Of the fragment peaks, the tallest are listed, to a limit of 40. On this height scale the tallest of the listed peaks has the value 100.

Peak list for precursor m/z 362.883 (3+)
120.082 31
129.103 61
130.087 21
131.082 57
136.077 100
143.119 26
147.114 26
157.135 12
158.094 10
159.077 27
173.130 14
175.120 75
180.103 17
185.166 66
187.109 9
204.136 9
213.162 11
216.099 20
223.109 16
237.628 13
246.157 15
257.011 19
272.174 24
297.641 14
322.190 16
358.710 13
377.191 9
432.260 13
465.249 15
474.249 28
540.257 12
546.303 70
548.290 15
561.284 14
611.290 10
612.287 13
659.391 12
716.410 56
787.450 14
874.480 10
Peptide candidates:
#1 LVSAGINK[Carboxymethyl]AR (75%)
Neutral mass: 1085.627 Da
Fragment annotation: 158.094 = y1-NH3, 175.120 = y1, 185.166 = a2, 213.162 = b2, 216.099 = int(SAG), 246.157 = y2, 358.710 = y6++, 432.260 = y3, 546.303 = y4, 659.391 = y5, 716.410 = y6, 787.450 = y7, 874.480 = y8

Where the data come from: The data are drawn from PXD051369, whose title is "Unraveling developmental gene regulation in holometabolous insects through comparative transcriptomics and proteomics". Species: Bombyx mori. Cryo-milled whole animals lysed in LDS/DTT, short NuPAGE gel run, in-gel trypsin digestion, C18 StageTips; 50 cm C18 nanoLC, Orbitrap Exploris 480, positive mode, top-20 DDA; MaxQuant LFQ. The proteins were cleaved with trypsin. Tandem mass spectra were obtained on Orbitrap Exploris 480 by means of HCD fragmentation.